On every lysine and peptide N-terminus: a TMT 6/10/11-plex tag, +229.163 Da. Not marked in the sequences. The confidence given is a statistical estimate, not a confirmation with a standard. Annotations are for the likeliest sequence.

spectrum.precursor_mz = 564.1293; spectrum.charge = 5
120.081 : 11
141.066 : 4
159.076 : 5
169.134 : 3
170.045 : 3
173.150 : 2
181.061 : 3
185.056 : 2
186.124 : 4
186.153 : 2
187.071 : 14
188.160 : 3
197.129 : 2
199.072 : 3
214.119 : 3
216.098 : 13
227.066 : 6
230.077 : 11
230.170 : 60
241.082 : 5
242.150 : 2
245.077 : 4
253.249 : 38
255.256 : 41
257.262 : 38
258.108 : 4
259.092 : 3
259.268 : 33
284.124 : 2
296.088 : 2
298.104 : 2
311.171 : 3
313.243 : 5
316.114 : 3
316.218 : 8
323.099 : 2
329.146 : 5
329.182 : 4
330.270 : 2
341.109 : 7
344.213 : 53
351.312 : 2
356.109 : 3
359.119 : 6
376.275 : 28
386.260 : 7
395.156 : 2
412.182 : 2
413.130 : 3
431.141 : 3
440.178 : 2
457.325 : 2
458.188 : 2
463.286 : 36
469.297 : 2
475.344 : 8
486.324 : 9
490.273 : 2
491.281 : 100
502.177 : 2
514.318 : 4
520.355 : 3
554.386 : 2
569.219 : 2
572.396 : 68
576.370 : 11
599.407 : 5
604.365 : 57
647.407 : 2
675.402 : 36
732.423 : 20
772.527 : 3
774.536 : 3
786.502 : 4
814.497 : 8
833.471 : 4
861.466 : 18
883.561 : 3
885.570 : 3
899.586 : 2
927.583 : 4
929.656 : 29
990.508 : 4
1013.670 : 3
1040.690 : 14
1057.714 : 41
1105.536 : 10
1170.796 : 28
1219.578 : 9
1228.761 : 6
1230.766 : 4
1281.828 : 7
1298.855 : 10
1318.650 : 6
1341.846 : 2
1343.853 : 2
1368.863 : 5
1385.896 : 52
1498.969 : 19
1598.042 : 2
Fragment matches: 376.275 is y1 | 475.344 is y2 | 572.396 is y3 | 929.656 is y4 | 1057.714 is y5 | 1170.796 is y6 | 1298.855 is y7 | 1385.896 is y8 | 1498.969 is y9 | 1598.042 is y10 | 344.213 is b1 | 491.281 is b2 | 604.365 is b3 | 675.402 is b4 | 732.423 is b5 | 861.466 is b6 | 990.508 is b7 | 1105.536 is b8 | 1219.578 is b9 | 1318.650 is b10 | 554.386 is y3-H2O | 1040.690 is y5-NH3 | 1281.828 is y7-NH3 | 1368.863 is y8-NH3 | 316.218 is a1 | 463.286 is a2 | 576.370 is a3 | 647.407 is a4 | 833.471 is a6 | 159.076 is int GE-CO | 169.134 is int PV-CO | 186.124 is int NV-CO | 187.071 is int GE | 197.129 is int PV | 214.119 is int NV | 216.098 is int SQ | 227.066 is int ED-H2O | 230.077 is int DN | 241.082 is int EE-H2O | 242.150 is int QI | 245.077 is int ED | 258.108 is int AGE | 259.092 is int EE | 298.104 is int GEE-H2O | 311.171 is int ISQ-H2O | 316.114 is int GEE | 329.146 is int DNV | 329.182 is int ISQ | 341.109 is int EDN-H2O | 359.119 is int EDN | 431.141 is int GEED | 458.188 is int EDNV | 486.324 is int QK | 599.407 is int IQK | 120.081 is Imm-F | 230.170 is intact tag
Likeliest peptide: NFLAGEEDNVISQIQKPVK
Chance of being right: 0.99
Calculated monoisotopic mass: 2815.6052 Da | Precursor mass error: +1.7 ppm | Explained intensity: 77% | Order taken from the database: none

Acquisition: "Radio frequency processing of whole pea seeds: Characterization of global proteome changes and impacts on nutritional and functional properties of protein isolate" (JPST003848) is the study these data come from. Source species: Lathyrus oleraceus subsp. oleraceus. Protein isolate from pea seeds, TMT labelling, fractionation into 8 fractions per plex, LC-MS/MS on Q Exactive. Experimental condition: material: seed protein isolate. The proteins had been digested by trypsin. MS/MS acquired on Q Exactive.